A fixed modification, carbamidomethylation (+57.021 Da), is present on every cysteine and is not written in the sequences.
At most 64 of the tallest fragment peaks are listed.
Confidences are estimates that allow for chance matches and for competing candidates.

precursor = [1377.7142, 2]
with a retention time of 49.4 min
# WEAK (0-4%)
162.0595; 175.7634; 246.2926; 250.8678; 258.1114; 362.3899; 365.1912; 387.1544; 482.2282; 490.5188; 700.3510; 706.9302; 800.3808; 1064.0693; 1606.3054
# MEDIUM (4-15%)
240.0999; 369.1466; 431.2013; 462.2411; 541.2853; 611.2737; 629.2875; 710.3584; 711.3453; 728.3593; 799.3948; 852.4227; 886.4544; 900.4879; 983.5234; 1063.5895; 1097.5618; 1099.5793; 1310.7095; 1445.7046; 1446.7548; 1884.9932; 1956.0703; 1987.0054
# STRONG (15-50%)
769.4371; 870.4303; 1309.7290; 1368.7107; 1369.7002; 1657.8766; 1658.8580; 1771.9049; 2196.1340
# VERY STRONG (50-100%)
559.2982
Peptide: EQELEVAAINPNHPLAQMPLPPSMK
Probability: 0.99
Modifications: none
Mass error: +9.4 ppm
Bond coverage: 16 of 24
Protein match: Regulatory-associated protein of mTOR (RPTOR, Q8N122)
Location: 214-238
Residues whose order the peaks leave open: E1-Q2, L4-E5, P11-N12, P14-L15, A16-Q17, P19-L20, S23-K25
Peak labels:
| m/z | ion |
|---|---|
| 365.1912 | y3 |
| 462.2411 | y4 |
| 559.2982 | y5 |
| 769.4371 | y7 |
| 900.4879 | y8 |
| 1099.5793 | y10 |
| 1309.7290 | y12 |
| 1446.7548 | y13 |
| 1657.8766 | y15 |
| 1771.9049 | y16 |
| 886.4544 | y16++ |
| 1884.9932 | y17 |
| 1956.0703 | y18 |
| 1063.5895 | y20++ |
| 258.1114 | b2 |
| 387.1544 | b3 |
| 629.2875 | b5 |
| 728.3593 | b6 |
| 799.3948 | b7 |
| 870.4303 | b8 |
| 983.5234 | b9 |
| 1097.5618 | b10 |
| 1445.7046 | b13 |
| 2196.1340 | b20 |
| 541.2853 | y5-H2O |
| 240.0999 | b2-H2O |
| 369.1466 | b3-H2O |
| 482.2282 | b4-H2O |
| 611.2737 | b5-H2O |
| 852.4227 | b8-H2O |
| 1368.7107 | prec-H2O++ |

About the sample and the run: Species of origin: Homo sapiens. Proteins were subjected to digestion with trypsin. Fragmentation method: HCD.